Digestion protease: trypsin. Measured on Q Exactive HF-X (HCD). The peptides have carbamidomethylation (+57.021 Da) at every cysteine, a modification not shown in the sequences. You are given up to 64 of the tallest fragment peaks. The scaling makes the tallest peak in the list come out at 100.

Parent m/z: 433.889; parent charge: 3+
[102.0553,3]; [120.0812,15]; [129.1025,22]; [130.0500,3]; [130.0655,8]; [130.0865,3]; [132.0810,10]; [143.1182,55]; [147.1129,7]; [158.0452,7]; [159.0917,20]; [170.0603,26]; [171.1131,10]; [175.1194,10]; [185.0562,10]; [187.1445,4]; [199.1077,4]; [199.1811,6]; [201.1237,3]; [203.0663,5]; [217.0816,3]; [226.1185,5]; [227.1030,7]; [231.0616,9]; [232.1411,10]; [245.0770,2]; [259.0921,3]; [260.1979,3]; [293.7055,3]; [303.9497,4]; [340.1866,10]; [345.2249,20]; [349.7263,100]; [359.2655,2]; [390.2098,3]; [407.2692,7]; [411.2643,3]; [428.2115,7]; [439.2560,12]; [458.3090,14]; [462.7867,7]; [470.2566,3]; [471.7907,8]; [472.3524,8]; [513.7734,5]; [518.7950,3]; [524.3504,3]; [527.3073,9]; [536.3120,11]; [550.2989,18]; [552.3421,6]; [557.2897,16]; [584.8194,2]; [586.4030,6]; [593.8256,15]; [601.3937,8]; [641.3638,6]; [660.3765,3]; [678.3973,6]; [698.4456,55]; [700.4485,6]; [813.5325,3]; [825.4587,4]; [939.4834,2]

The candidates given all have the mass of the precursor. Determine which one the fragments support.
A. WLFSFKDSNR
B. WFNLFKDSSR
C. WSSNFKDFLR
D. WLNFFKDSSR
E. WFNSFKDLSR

WSSNFKDFLR, labeled C. Tally of matched b and y ions: 2 for A, 2 for B, 7 for C, 2 for D and 2 for E.

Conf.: confident
Peak assignments:
175.1194 → y1
550.2989 → y4
678.3973 → y5
825.4587 → y6
470.2566 → y7^2
513.7734 → y8^2
557.2897 → y9^2
428.2115 → precursor-NH3^3
120.0812 → imm. F
159.0917 → imm. W
Probably co-isolated: GIPELVLK, 2+, precursor 434.78. Ions: y1 147.1129, b2 171.1131, y2 260.1979, y3 359.2655, y4 472.3524, y5 601.3937, y6 698.4456